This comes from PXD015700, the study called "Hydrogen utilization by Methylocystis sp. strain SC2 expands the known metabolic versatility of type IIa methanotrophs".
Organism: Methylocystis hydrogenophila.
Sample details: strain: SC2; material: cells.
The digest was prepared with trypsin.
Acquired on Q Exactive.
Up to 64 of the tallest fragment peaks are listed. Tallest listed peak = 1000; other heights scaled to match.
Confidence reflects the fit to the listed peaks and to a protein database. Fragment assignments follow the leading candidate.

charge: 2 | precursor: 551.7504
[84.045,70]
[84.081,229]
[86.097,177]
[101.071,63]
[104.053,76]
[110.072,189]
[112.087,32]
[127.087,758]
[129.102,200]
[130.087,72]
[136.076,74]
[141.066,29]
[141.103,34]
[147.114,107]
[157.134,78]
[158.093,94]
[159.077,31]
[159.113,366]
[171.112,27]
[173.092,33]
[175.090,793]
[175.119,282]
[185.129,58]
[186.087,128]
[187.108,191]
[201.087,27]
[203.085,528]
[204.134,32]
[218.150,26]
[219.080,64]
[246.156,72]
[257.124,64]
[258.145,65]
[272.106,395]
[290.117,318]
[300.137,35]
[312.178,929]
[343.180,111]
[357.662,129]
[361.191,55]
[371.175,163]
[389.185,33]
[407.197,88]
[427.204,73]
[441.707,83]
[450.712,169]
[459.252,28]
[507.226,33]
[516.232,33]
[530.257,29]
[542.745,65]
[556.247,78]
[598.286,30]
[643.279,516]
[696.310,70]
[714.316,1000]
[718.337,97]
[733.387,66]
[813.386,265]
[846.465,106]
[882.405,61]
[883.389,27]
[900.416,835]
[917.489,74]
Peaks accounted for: 175.119 = y1; 312.178 = y2; 427.204 = y3; 556.247 = y4; 643.279 = y5; 714.316 = y6; 357.662 = y6++; 813.386 = y7; 407.197 = y7++; 900.416 = y8; 450.712 = y8++; 516.232 = y9++; 203.085 = b2; 290.117 = b3; 389.185 = b4; 158.093 = y1-NH3; 696.310 = y6-H2O; 882.405 = y8-H2O; 883.389 = y8-NH3; 441.707 = y8-H2O++; 507.226 = y9-H2O++; 272.106 = b3-H2O; 371.175 = b4-H2O; 175.090 = a2; 361.191 = a4; 542.745 = parent-H2O++; 141.066 = internal AS-H2O; 159.077 = internal AS; 159.113 = internal SV-CO; 171.112 = internal VA; 187.108 = internal SV; 219.080 = internal MS; 258.145 = internal SVA; 84.045 = Imm-E-H2O; 104.053 = Imm-M; 110.072 = Imm-H; 112.087 = Imm-R-NH3
Possible sequences:
1. AMSVASEDHR [99%]
Modifications: none
Precursor mass error: -1.0 ppm
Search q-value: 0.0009